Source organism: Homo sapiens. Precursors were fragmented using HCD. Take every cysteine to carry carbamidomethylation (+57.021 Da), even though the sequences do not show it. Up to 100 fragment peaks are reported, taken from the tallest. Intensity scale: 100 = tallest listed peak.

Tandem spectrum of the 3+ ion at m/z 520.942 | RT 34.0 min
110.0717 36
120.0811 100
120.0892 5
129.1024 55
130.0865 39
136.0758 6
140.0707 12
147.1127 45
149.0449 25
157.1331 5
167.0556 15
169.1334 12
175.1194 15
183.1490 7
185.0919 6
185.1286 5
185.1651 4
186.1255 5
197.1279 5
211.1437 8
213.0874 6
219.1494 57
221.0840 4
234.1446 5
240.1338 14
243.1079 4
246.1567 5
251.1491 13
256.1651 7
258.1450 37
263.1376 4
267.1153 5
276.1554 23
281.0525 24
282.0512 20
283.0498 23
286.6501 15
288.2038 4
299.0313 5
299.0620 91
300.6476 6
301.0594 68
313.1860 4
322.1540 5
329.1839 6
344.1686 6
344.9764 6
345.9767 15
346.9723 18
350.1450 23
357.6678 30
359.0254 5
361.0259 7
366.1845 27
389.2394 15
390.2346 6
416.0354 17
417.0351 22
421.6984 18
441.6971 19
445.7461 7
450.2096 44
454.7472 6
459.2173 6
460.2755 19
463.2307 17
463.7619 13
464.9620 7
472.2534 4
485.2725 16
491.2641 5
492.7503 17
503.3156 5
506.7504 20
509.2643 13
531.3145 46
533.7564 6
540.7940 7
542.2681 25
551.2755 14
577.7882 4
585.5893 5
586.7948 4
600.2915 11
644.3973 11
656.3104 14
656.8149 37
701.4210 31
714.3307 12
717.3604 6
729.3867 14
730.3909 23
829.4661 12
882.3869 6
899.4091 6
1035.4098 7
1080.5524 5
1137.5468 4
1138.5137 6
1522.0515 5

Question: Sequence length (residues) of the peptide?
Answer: Peptide length = 14 residues.

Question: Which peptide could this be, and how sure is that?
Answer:
1) ETHIHNQGLAAIEK [0.99]

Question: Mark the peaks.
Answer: 147.1127: y1; 276.1554: y2; 389.2394: y3; 460.2755: y4; 531.3145: y5; 644.3973: y6; 701.4210: y7; 540.7940: y10 2+; 459.2173: b8 2+; 551.2755: b10 2+; 586.7948: b11 2+; 129.1024: y1-H2O; 130.0865: y1-NH3; 258.1450: y2-H2O; 213.0874: b2-H2O; 350.1450: b3-H2O; 463.2307: b4-H2O; 600.2915: b5-H2O; 300.6476: b5-H2O 2+; 714.3307: b6-H2O; 357.6678: b6-H2O 2+; 421.6984: b7-H2O 2+; 899.4091: b8-H2O; 450.2096: b8-H2O 2+; 506.7504: b9-H2O 2+; 542.2681: b10-H2O 2+; 577.7882: b11-H2O 2+; 256.1651: internal LAA; 313.1860: internal GLAA; 110.0717: imm(H)

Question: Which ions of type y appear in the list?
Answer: y1, y2, y3, y4, y5, y6, y7 and y10.